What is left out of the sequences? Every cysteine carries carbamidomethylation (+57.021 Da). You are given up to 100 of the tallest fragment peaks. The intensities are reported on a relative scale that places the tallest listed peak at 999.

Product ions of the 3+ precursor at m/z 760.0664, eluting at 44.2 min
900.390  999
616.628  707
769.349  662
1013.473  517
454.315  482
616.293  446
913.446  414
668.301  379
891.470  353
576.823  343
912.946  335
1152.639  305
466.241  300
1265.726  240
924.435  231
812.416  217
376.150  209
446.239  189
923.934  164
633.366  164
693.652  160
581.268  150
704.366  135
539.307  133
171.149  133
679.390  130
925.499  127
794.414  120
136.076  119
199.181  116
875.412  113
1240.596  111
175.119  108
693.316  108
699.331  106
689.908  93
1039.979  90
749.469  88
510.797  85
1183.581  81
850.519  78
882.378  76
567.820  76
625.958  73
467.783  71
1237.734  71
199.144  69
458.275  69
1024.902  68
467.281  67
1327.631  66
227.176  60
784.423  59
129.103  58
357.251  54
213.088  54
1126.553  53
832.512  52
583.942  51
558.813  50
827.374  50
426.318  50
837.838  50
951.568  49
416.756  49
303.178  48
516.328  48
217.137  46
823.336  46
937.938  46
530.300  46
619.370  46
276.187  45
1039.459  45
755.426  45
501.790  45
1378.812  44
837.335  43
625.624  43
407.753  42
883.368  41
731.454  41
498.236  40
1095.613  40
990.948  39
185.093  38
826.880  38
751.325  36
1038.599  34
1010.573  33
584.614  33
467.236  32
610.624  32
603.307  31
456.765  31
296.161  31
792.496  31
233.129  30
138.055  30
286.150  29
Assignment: VRVVPPTTTSGGLIMTSDYQR
Match confidence: 99%
Observed mass: 2277.177 Da
Order not shown by the fragments: V1-V4, P6-T7
Fragment assignments: 900.390: y7; 769.349: y6; 1013.473: y8; 454.315: b4; 913.446: y17²⁺ M+1; 668.301: y5; 576.823: b12²⁺; 912.946: y17²⁺; 1152.639: b12; 466.241: y3; 1265.726: b13; 633.366: b13²⁺; 581.268: y4; 539.307: b11-H2O²⁺; 171.149: internal-VV-CO; 136.076: imm(Y); 199.181: internal-LI-CO; 1240.596: y11; 175.119: y1; 689.908: b14²⁺; 749.469: b7; 510.797: b10-H2O²⁺; 1183.581: y10; 850.519: b8; 882.378: y7-H2O; 567.820: b12-H2O²⁺; 467.783: b9-H2O²⁺ M+1; 1237.734: a13; 199.144: internal-VV; 467.281: b9-H2O²⁺; 1327.631: y12; 227.176: internal-LI; 1126.553: y9; 832.512: b8-H2O; 426.318: a4; 951.568: b9; 416.756: b8-H2O²⁺; 303.178: y2; 276.187: b5²⁺; 755.426: b15²⁺; 1378.812: b14; 883.368: y7-NH3; 731.454: b7-H2O; 498.236: y8-H2O²⁺; 1095.613: b11; 1038.599: b10; 296.161: internal-PPT; 286.150: y2-NH3

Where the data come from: Sample from Homo sapiens. Peptides were produced with trypsin as the protease. Fragmented by HCD.